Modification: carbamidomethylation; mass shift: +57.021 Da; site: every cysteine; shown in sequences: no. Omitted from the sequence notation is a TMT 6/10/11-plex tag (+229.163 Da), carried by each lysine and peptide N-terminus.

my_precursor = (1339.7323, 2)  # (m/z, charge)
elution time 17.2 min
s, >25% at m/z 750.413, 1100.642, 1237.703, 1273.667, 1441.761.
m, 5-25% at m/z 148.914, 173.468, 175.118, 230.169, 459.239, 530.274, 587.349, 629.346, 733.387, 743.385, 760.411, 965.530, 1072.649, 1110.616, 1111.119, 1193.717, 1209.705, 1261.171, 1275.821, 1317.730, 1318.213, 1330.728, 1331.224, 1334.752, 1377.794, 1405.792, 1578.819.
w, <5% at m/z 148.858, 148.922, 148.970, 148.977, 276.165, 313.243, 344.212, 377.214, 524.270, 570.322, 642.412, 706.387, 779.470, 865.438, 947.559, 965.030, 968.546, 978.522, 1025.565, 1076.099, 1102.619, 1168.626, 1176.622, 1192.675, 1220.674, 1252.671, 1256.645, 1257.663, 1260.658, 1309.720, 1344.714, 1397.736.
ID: NDAVNKHPAPPTIDYPLTTR
ID confidence: 99%
Chemical formula: C114[13C]8H194N30[15N]2O35 | Monoisotopic mass: 2677.4593 Da | Matched intensity: 83% | Bond coverage: 17 of 19 | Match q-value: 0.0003 | Protein: Uncharacterized protein (CTHT_0013550, G0S1G8) | Residues: 8-27 | Neutral mass: 2677.450 Da | Order taken from the database: P11-T12, P16-L17
Annotated peaks: 175.118 -> y1; 230.169 -> tag ion; 276.165 -> y2; 344.212 -> b1; 377.214 -> y3; 459.239 -> b2; 524.270 -> internal-PPTID; 530.274 -> b3; 570.322 -> y5-NH3; 587.349 -> y5; 629.346 -> b4; 642.412 -> internal-AVNK; 733.387 -> y6-NH3; 743.385 -> b5; 750.413 -> y6; 865.438 -> y7; 965.030 -> b14^2; 965.530 -> b14^2 iso1; 968.546 -> y15^2; 978.522 -> y8; 1025.565 -> y16^2; 1072.649 -> a6; 1100.642 -> b6; 1110.616 -> y18^2; 1111.119 -> y18^2 iso1; 1176.622 -> y10; 1209.705 -> a7; 1220.674 -> b7-NH3; 1237.703 -> b7; 1252.671 -> b19^2; 1256.645 -> y11-NH3; 1273.667 -> y11; 1317.730 -> b8-NH3; 1330.728 -> precursor-H2O^2; 1331.224 -> precursor-NH3^2; 1334.752 -> b8; 1344.714 -> y12; 1377.794 -> a9; 1405.792 -> b9; 1441.761 -> y13; 1578.819 -> y14

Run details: The sample was obtained from Thermochaetoides thermophila. Sample details: strain: CGMCC 3.17990; material: mycelium; medium: CCM medium; time: 3 days growth; temperature: 30, 50 and 55 °C mixed in one TMT set; fraction: 8. The digest was prepared with trypsin. Instrument = Q Exactive Plus; fragmentation = HCD.